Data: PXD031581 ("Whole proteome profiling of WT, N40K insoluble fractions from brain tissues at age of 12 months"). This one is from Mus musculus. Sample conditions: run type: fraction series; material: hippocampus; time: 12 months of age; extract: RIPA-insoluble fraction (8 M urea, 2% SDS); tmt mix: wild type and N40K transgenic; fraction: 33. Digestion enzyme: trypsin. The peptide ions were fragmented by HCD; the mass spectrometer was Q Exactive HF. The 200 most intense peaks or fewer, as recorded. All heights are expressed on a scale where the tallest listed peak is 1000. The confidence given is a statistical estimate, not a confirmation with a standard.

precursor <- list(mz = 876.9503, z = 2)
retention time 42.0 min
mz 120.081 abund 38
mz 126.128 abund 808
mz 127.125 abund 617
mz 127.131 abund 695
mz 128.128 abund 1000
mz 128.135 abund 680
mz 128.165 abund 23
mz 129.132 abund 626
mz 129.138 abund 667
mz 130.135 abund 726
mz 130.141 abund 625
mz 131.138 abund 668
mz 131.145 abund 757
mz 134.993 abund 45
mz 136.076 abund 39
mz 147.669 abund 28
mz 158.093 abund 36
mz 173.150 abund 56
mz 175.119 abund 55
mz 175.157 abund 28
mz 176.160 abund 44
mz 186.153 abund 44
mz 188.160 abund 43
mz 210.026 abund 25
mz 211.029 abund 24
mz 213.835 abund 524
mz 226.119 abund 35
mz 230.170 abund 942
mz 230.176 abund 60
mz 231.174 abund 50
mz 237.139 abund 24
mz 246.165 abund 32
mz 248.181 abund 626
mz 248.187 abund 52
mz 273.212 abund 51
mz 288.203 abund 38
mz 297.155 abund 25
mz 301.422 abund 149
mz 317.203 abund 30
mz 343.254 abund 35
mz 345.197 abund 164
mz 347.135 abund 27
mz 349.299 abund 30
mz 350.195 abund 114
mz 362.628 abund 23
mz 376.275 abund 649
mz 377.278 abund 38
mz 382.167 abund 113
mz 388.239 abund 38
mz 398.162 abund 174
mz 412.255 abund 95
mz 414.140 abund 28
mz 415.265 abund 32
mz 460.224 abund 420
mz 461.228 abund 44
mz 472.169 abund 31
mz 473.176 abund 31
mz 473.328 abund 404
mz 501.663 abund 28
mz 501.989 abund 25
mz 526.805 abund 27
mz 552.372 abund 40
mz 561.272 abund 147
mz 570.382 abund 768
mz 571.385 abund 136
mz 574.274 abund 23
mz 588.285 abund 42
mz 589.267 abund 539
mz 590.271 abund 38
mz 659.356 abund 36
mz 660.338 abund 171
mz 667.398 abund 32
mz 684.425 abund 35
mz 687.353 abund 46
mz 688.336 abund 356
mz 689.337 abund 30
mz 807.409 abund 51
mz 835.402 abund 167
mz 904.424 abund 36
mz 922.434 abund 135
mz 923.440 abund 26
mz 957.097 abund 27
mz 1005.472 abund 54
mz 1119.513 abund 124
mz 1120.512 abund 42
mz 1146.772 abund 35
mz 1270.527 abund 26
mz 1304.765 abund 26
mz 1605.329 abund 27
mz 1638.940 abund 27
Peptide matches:
  (+229.16)-DDQ(+0.98)VFSM(+15.99)NPPK(+229.16) (0.99)
Mods: a TMT 6/10/11-plex tag on the N-terminus, deamidation on Q3, oxidation on M7 and a TMT 6/10/11-plex tag on K11; Chemical formula: C71[13C]8H123N15[15N]2O25S; Theoretical neutral mass: 1751.8806 Da; Matched intensity: 81%; Backbone bonds with an ion: 10 of 10; Observed mass: 1751.886 Da; Residues the ladder does not order: none
Interpreted peaks:
376.28	y1
473.33	y2
570.38	y3
684.43	y4
345.20	b1
460.22	b2
589.27	b3
688.34	b4
835.40	b5
922.43	b6
552.37	y3-H2O
667.40	y4-NH3
904.42	b6-H2O
1005.47	b7-CH4SO
1119.51	b8-CH4SO
317.20	a1
561.27	a3
660.34	a4
807.41	a5
120.08	immonium F
230.17	whole tag
126.13	reporter ion
127.13	reporter ion
127.13	reporter ion
128.13	reporter ion
128.14	reporter ion
129.13	reporter ion
129.14	reporter ion
130.14	reporter ion
130.14	reporter ion
131.14	reporter ion
131.15	reporter ion
231.17	whole tag iso1
377.28	y1 iso1
461.23	b2 iso1
571.39	y3 iso1
590.27	b3 iso1
689.34	b4 iso1
923.44	b6 iso1
1120.51	b8-CH4SO iso1